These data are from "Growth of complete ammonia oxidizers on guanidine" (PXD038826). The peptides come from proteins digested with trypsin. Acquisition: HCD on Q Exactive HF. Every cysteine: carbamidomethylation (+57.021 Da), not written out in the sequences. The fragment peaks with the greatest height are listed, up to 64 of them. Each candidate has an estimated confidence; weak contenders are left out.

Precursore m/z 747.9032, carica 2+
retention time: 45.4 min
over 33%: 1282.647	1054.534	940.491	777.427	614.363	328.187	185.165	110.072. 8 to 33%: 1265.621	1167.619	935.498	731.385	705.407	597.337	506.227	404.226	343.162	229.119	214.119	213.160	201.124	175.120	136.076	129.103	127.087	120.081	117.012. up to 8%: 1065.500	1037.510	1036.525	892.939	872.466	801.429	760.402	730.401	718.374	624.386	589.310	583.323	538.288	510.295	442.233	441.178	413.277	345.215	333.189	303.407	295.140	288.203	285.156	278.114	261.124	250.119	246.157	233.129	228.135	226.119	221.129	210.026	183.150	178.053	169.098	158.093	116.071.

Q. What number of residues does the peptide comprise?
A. Its length is 13 residues.

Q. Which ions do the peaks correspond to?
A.
ion	m/z
y1	175.120
y2	246.157
y3	333.189
y4	404.226
y6	614.363
y7	777.427
y8	940.491
y9	1054.534
y10	1167.619
y11	1282.647
b2	213.160
b3	328.187
b6	718.374
y1-NH3	158.093
y6-NH3	597.337
y7-NH3	760.402
y9-H2O	1036.525
y9-NH3	1037.510
y11-NH3	1265.621
b5-NH3	538.288
a2	185.165
ID-CO internal	201.124
LN internal	228.135
ID internal	229.119
YP-CO internal	233.129
NY-CO internal	250.119
YP internal	261.124
NY internal	278.114
DLN internal	343.162
NYY internal	441.178
DLNY internal	506.227
immonium Y	136.076

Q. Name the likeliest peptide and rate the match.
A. VIDLNYYPIASAR
Confidence: firm

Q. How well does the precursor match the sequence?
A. From the calculated m/z, 747.9012, an error of +2.7 ppm follows.